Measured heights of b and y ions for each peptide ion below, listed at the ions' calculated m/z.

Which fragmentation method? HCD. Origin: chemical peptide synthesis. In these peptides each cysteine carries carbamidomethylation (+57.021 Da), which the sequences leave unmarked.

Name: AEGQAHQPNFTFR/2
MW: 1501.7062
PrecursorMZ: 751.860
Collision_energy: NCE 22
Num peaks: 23
175.119 24 y1
201.087 4 b2
258.108 2 b3
322.187 3 y2
386.167 6 b4
423.235 6 y3
457.204 9 b5
523.762 14 y8²⁺
559.281 10 y9²⁺
570.303 2 y4
594.263 34 b6
623.310 6 y10²⁺
651.821 58 y11²⁺
684.346 2 y5
716.342 7 y12²⁺
722.322 84 b7
781.399 100 y6
909.458 35 y7
1046.517 21 y8
1080.486 6 b10
1117.554 9 y9
1302.634 2 y11
1328.602 14 b12

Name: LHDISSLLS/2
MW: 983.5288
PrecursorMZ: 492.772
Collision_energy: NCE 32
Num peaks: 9
106.050 62 y1
110.071 30 H immonium
219.134 51 y2
251.150 47 b2
366.177 44 b3
479.261 36 b4
566.293 33 b5
653.325 96 b6
766.409 100 b7

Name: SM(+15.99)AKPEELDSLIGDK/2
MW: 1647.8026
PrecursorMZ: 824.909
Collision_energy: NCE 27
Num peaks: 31
147.113 7 y1
235.075 35 b2
262.140 5 y2
306.112 35 b3
319.161 21 y3
432.245 9 y4
434.207 9 b4
509.232 1 b9²⁺
545.329 3 y5
552.747 3 b10²⁺
608.309 6 y11²⁺
632.361 15 y6
660.302 2 b6
672.356 12 y12²⁺
707.875 9 y13²⁺
747.388 5 y7
781.393 2 y14²⁺
789.345 2 b7
860.472 4 y8
902.429 2 b8
989.515 4 y9
1017.456 5 b9
1104.488 3 b10
1118.558 3 y10
1215.610 100 y11
1217.572 5 b11
1330.656 6 b12
1343.705 4 y12
1387.677 2 b13
1414.742 5 y13
1502.704 3 b14